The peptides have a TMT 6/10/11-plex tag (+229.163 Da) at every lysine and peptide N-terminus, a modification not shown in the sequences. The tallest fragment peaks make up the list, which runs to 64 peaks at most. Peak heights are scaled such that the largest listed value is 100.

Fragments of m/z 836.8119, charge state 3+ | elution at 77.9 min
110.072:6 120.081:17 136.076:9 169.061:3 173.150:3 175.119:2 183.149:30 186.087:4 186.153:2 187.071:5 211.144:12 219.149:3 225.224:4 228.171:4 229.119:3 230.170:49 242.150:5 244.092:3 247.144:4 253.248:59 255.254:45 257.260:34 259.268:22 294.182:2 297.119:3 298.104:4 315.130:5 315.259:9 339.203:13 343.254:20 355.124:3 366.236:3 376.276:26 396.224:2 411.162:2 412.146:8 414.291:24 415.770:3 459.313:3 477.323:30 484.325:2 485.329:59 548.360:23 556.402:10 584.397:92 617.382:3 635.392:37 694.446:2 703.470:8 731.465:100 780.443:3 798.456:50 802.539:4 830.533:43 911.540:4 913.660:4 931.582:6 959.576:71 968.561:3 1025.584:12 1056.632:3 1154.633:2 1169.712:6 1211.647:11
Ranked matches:
* IAAVFVEPIQGEGGIYSATK, almost certain, 99%
Modifications: only the fixed ones
Chemical formula: C110[13C]8H188N24[15N]2O33
Calculated mass: 2507.4041 Da
Matched intensity: 79%
Backbone bonds with an ion: 19 of 19
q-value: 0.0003
Source protein: acetylornithine transaminase (KIW84_034826, A0A9D5B529)
Residues: 250-269
Species: Pisum sativum
Precursor neutral mass: 2507.414 Da
Residues whose order the peaks leave open: none
Fragment annotation:
376.276,y(1) +K
477.323,y(2) +T
548.360,y(3) +A
635.392,y(4) +S
798.456,y(5) +Y
911.540,y(6) +I
968.561,y(7) +G
1025.584,y(8) +G
1154.633,y(9) +E
1211.647,y(10) +G
343.254,b(1) +I
414.291,b(2) +A
485.329,b(3) +A
584.397,b(4) +V
731.465,b(5) +F
830.533,b(6) +V
959.576,b(7) +E
1056.632,b(8) +P
1169.712,b(9) +I
459.313,y(2)-H2O
617.382,y(4)-H2O
780.443,y(5)-H2O
315.259,a(1)
556.402,a(4)
703.470,a(5)
802.539,a(6)
931.582,a(7)
169.061,internal GE-H2O
183.149,internal PI-CO
186.087,internal QG
187.071,internal GE
211.144,internal PI
219.149,internal VF-CO
229.119,internal VE
242.150,internal IQ
244.092,internal GEG
247.144,internal VF
297.119,internal QGE-H2O
315.130,internal QGE
339.203,internal PIQ
396.224,internal PIQG
120.081,imm F
136.076,imm Y
230.170,cleaved tag

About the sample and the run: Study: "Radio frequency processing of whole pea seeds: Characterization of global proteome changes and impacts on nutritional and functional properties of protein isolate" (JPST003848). Derived from Lathyrus oleraceus subsp. oleraceus. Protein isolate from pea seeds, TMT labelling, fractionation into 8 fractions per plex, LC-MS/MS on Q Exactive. Sample details: material: seed protein isolate. Digestion of the proteins employed trypsin. The peptides were measured on Q Exactive.